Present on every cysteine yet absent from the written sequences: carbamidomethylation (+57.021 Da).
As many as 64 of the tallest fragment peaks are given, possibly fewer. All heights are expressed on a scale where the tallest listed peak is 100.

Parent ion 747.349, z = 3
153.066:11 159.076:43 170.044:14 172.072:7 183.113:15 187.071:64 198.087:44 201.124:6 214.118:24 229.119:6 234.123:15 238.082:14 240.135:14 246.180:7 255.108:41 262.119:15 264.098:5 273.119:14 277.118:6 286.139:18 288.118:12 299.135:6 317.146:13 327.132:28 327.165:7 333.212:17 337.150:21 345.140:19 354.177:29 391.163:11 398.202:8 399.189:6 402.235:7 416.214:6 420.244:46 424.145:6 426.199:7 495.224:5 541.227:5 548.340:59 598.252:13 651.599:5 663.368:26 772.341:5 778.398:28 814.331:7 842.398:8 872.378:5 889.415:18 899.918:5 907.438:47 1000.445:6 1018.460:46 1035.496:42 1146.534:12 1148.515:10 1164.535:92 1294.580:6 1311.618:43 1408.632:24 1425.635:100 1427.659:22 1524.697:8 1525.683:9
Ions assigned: b_2 at 159.076, int NG at 172.072, int TV-H2O at 183.113, int GE at 187.071, b_3-H2O at 198.087, int TV at 201.124, int VN at 214.118, int EV at 229.119, int NF-CO at 234.123, y_2 at 246.180, int NGT-H2O at 255.108, int NF at 262.119, int NGT at 273.119, int FE at 277.118, int GEV at 286.139, int TGE at 288.118, a_4 at 317.146, b_4-H2O at 327.132, y_3 at 333.212, b_4 at 345.140, int NFE at 391.163, y_4-H2O at 402.235, y_4 at 420.244, b_5-H2O at 426.199, b_6-NH3 at 541.227, y_5 at 548.340, b_7-NH3 at 598.252, y_6 at 663.368, y_7 at 778.398, y_8-H2O at 889.415, y_8 at 907.438, y_9-NH3 at 1018.460, y_9 at 1035.496, y_10-H2O at 1146.534, y_10 at 1164.535, y_11-NH3 at 1294.580, y_11 at 1311.618, y_12-NH3 at 1408.632, y_12 at 1425.635, y_13 at 1524.697
Proposed sequence: GTGEVNGTVNFEQEDDKSSVK (0.99)
Modifications: none; Elemental formula: C92H146N26O39; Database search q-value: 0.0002; Order not fixed by the main ion series: G1-T2, G3-E4, V5-T8, V20-K21

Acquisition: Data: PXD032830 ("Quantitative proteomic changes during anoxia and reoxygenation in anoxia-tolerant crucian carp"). The sample: organism: Carassius carassius. Digestion protease: trypsin. The mass spectrometer was Q Exactive.